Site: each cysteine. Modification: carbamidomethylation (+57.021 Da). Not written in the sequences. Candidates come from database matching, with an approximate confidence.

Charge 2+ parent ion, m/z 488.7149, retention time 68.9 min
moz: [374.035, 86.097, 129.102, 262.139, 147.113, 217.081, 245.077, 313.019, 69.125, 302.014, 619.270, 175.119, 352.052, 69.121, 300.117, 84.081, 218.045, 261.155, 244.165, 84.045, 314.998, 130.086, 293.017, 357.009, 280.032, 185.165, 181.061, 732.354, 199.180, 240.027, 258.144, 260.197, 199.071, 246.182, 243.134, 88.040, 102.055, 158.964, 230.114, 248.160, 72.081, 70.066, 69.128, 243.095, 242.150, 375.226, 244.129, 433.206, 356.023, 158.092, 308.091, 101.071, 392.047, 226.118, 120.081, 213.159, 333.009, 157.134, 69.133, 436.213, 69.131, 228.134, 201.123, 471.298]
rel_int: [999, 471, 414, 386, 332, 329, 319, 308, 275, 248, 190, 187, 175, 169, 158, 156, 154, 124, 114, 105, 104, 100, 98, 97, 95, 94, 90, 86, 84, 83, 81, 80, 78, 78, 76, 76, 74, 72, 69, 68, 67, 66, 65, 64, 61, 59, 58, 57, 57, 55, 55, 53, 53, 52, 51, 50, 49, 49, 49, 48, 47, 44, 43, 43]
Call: DELGEGDNK
Reliability: almost certain
Theoretical neutral mass: 975.4145 Da; Cleavages seen: 5 of 8; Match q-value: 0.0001; Species: Danio rerio; Observed mass: 975.415 Da; Residues the ladder does not order: D1-E2, G4-E5, G6-D7
Marked peaks: 147.113 y1; 261.155 y2; 433.206 y4; 619.270 y6; 732.354 y7; 245.077 b2; 129.102 y1-H2O; 130.086 y1-NH3; 244.129 y2-NH3; 88.040 a1; 217.081 a2; 84.045 imm. E-H2O; 84.081 imm. K-NH3; 86.097 imm. L/I; 102.055 imm. E

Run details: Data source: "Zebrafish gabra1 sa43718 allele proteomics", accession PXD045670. This sample is of Danio rerio origin. Sample conditions: material: whole brain homogenate. The peptides result from digestion with trypsin. Acquired on Q Exactive.